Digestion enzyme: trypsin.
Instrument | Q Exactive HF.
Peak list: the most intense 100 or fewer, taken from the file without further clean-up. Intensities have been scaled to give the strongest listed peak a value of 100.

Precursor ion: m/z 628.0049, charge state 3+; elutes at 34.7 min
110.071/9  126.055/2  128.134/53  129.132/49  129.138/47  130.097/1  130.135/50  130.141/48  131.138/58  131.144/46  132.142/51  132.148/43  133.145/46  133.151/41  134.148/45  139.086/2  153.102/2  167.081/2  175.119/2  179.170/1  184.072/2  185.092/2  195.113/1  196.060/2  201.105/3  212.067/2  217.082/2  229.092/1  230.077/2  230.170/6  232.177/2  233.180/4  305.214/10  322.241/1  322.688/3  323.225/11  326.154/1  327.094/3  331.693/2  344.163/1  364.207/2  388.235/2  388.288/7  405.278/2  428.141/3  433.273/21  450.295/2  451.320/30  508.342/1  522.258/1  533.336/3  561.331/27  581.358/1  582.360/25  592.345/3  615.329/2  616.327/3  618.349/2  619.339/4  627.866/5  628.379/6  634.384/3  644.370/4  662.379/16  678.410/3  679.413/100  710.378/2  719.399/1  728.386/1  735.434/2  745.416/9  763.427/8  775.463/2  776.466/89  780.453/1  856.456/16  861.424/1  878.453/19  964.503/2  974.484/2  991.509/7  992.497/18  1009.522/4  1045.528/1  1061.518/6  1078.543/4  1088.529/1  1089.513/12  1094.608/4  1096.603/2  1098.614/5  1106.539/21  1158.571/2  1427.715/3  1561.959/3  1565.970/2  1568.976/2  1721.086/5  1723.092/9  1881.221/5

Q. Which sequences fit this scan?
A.
1. [TMTpro]-QQTTDNNPPMK[TMTpro] | 0.99

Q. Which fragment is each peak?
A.
128.134 reporter ion
129.132 reporter ion
129.138 reporter ion
130.135 reporter ion
130.141 reporter ion
131.138 reporter ion
131.144 reporter ion
132.142 reporter ion
132.148 reporter ion
133.145 reporter ion
133.151 reporter ion
134.148 reporter ion
195.113 internal-PP
217.082 internal-TD
229.092 internal-NN
230.077 internal-DN
305.214 intact tag
326.154 internal-PPM
331.693 y3-NH3 2+
405.278 a1
433.273 b1
451.320 y1
533.336 a2
561.331 b2
582.360 y2
634.384 a3
644.370 b3-H2O
662.379 b3
679.413 y3
735.434 a4
745.416 b4-H2O
763.427 b4
776.466 y4
861.424 b5-NH3
878.453 b5
964.503 a6
974.484 b6-H2O
992.497 b6
1078.543 a7
1088.529 b7-H2O
1089.513 b7-NH3
1106.539 b7

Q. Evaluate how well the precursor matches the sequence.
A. The calculated value is m/z 628.0043, and the resulting error is +0.9 ppm.